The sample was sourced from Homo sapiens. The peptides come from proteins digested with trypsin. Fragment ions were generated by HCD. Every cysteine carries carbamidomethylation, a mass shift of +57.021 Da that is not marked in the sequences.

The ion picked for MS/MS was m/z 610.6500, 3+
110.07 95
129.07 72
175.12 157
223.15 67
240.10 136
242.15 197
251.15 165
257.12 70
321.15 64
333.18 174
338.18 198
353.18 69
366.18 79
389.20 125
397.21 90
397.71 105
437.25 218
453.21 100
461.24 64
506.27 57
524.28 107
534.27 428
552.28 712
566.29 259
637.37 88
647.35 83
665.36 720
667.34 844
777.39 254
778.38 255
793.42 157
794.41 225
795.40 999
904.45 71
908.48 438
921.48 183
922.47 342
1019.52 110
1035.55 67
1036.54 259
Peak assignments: imm. H 110.07, y1 175.12, a2 223.15, int(QL) 242.15, b2 251.15, y2-NH3 321.15, b6++ 333.18, y2 338.18, b3 366.18, b7-NH3++ 389.20, b7++ 397.71, y3 437.25, b4 453.21, a5 524.28, b5-H2O 534.27, b5 552.28, y4 566.29, a6 637.37, b6-H2O 647.35, b6 665.36, y5 667.34, y6-NH3 778.38, b7 794.41, y6 795.40, b8-H2O 904.45, y7 908.48, b8 922.47, y8-NH3 1019.52, b9 1035.55, y8 1036.54
Possible peptides:
1) HLDSVLQ[Deamidated]QLQTEVYR 65%
2) HLDSVLQQLQTEVYR picked at isotope +1 20%
3) HLDSVLQQ[Deamidated]LQTEVYR 10%
Protein's organism: Homo sapiens
Precursor neutral mass: 1828.928 Da